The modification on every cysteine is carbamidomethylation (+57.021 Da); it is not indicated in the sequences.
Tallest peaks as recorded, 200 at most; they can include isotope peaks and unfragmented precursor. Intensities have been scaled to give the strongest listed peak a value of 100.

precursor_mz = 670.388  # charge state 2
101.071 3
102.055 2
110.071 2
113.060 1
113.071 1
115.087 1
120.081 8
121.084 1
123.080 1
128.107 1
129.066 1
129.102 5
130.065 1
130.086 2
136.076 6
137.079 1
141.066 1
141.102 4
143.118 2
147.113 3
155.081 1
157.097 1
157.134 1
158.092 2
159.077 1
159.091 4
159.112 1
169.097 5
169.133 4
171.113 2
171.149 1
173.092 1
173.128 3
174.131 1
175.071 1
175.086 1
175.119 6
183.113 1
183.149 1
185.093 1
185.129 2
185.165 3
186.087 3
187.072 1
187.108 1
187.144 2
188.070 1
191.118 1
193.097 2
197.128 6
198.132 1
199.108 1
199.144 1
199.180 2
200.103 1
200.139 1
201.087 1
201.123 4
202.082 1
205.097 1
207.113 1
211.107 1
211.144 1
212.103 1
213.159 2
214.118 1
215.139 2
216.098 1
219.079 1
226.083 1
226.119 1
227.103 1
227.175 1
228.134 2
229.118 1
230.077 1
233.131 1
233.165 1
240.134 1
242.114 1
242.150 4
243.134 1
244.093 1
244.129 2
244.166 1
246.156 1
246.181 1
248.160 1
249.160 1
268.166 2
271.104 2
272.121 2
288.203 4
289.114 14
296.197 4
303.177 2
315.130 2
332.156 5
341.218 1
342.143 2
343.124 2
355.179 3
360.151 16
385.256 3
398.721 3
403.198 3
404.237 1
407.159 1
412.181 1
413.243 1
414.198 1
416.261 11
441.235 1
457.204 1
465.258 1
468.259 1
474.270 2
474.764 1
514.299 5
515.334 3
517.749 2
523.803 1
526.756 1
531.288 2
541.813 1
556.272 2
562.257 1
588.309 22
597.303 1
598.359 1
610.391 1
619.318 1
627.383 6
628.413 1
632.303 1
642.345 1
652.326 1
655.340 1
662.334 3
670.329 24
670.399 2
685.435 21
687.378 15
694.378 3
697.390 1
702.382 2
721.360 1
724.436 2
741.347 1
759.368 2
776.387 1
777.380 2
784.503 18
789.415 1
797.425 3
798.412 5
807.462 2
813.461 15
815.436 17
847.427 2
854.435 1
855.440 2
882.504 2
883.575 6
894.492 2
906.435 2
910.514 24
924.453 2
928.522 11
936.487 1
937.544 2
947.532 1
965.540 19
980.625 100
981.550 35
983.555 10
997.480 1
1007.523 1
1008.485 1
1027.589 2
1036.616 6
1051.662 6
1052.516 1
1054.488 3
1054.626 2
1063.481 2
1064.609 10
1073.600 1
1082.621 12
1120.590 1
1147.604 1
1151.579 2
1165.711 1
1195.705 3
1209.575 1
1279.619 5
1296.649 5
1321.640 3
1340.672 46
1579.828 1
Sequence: SSNAPVVGLVLQR
Probability: 99%
Also possible: -
Calculated monoisotopic mass: 1338.7619 Da | Backbone bonds with an ion: 11 of 12 | Measured neutral mass: 1338.761 Da | Residues the ladder does not order: none
Ion assignments:
| m/z | ion |
|---|---|
| 175.119 | y1 |
| 303.177 | y2 |
| 416.261 | y3 |
| 515.334 | y4 |
| 628.413 | y5 |
| 685.435 | y6 |
| 784.503 | y7 |
| 883.575 | y8 |
| 980.625 | y9 |
| 1051.662 | y10 |
| 1165.711 | y11 |
| 175.071 | b2 |
| 289.114 | b3 |
| 360.151 | b4 |
| 457.204 | b5 |
| 556.272 | b6 |
| 655.340 | b7 |
| 158.092 | y1-NH3 |
| 271.104 | b3-H2O |
| 342.143 | b4-H2O |
| 343.124 | b4-NH3 |
| 332.156 | a4 |
| 268.166 | internal APV |
| 296.197 | internal PVV |
| 341.218 | internal VLQ |
| 101.071 | Imm-Q |

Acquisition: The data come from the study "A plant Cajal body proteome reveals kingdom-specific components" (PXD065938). Biological source: Nicotiana benthamiana. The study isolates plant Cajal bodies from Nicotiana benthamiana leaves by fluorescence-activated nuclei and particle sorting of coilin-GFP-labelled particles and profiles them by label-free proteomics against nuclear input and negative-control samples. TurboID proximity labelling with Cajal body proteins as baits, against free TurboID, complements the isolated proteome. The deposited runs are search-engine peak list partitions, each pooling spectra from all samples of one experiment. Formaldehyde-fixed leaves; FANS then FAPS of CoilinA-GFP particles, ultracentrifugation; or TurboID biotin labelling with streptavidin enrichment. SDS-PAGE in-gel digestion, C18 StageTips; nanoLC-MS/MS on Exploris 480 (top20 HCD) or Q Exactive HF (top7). Recorded for this sample: material: leaf nuclear fractions and isolated Cajal bodies; extract: fluorescence-activated sorted nuclei and particles, crosslink reversed; method: label-free, Orbitrap Exploris 480, top20 HCD; pooled peak list. Peptides were produced with trypsin as the protease. Fragment peaks have been charge-reduced to 1+ wherever their charge could be determined.